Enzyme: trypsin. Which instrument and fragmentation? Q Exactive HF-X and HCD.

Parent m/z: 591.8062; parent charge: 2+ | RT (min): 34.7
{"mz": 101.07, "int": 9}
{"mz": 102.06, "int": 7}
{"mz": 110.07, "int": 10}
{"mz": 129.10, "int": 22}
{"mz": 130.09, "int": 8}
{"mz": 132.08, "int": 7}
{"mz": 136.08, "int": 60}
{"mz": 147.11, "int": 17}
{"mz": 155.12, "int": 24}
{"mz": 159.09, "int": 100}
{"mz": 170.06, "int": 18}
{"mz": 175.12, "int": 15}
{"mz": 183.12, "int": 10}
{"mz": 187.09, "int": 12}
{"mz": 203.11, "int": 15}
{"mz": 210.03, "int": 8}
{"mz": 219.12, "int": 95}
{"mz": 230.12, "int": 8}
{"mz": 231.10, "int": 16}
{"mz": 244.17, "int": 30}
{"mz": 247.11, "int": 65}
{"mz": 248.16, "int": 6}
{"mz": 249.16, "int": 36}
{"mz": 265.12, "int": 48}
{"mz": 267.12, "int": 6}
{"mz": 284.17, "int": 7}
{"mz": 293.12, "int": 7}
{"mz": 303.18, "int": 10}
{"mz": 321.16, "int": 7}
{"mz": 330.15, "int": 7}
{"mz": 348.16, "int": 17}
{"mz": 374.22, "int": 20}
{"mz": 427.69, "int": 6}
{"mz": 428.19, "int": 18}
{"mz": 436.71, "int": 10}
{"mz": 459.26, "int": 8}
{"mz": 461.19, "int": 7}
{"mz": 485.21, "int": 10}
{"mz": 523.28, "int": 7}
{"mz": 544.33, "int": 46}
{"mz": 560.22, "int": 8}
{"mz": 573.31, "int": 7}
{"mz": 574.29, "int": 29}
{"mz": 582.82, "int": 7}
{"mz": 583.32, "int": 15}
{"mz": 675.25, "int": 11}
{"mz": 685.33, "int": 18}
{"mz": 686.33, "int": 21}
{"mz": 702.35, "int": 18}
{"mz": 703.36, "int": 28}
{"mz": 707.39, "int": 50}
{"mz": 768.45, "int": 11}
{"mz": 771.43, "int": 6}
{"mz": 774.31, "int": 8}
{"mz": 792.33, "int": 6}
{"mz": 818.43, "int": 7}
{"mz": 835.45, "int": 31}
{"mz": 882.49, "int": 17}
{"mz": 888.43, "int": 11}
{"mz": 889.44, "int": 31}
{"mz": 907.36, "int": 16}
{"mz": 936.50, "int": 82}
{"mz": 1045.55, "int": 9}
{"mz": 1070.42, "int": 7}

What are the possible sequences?
M[Oxidation]VTQYGIAGAR
Est. probability: 90%

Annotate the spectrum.
101.07 is immonium Q; 136.08 is immonium Y; 175.12 is y1; 183.12 is b2-CH4SO; 219.12 is a2; 247.11 is b2; 303.18 is y3; 330.15 is b3-H2O; 348.16 is b3; 374.22 is y4; 544.33 is y6; 707.39 is y7; 818.43 is y8-NH3; 835.45 is y8; 936.50 is y9
Probable second peptide in the scan: EYWQDNTPK/2 at m/z 590.78, with 147.11 is y1; 244.17 is y2; 293.12 is b2; 459.26 is y4; 574.29 is y5; 702.35 is y6; 888.43 is y7